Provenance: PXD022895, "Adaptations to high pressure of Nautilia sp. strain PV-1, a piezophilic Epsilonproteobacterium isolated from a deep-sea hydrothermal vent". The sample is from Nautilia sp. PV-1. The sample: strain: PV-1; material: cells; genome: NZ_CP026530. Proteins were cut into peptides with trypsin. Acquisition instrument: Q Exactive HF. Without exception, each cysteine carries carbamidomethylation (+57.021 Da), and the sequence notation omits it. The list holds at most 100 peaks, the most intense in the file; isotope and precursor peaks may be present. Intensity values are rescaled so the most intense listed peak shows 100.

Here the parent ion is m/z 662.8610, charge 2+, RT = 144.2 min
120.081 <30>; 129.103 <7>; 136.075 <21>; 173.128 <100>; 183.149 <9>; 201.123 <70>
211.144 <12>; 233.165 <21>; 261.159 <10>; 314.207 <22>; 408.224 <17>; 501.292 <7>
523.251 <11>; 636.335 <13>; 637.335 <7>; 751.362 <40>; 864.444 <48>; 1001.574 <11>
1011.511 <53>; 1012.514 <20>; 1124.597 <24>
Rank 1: SIIFLDIDNFK 99%
PTMs: none
Precursor mass error: -0.0 ppm
Explained intensity: 89%
Cleavages seen: 7 of 10
Order not shown by the fragments: S1-I2, N9-K11
Fragment annotation: imm. F 120.081; y1-H2O 129.103; a2 173.128; b2 201.123; int. IF-CO 233.165; int. IF 261.159; b3 314.207; y3 408.224; y4 523.251; y5 636.335; y5 isotope 637.335; y6 751.362; y7 864.444; y8 1011.511; y8 isotope 1012.514; y9 1124.597